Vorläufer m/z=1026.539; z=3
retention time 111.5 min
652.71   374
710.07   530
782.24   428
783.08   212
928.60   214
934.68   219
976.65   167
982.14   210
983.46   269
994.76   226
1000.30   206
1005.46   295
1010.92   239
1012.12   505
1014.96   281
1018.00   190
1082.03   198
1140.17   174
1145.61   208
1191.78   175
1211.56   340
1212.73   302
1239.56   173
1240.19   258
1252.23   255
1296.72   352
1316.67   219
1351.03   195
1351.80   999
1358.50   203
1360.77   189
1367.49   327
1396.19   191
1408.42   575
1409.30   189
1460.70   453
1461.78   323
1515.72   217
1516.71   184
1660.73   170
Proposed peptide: [TMT6plex]-EQLGPVTQEFWDN[Deamidated]LEK[TMT6plex]ETEGLR - 45%
Neutral mass: 3076.595 Da
Annotation: y10++ = 710.07; y9++ = 652.71; b9 or y18++ = 1211.56; b19++ = 1367.49; b17++ = 1252.23; b20++ = 1396.19; y19++ = 1239.56

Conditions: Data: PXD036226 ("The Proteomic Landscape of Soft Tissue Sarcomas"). In terms of species, the sample is from Homo sapiens. Proteomic profiling of formalin-fixed paraffin-embedded tumour specimens from 321 soft tissue sarcoma patients across 11 histological subtypes, to find molecular subgroups and prognostic signatures. Samples were multiplexed with TMT 11-plex alongside a pooled reference channel and fractionated, so each run holds a mix of patients. The enzyme used for digestion was trypsin. Data were collected with CID fragmentation on Orbitrap Fusion Lumos. Fragment masses are of low resolution, good to about 0.5 m/z.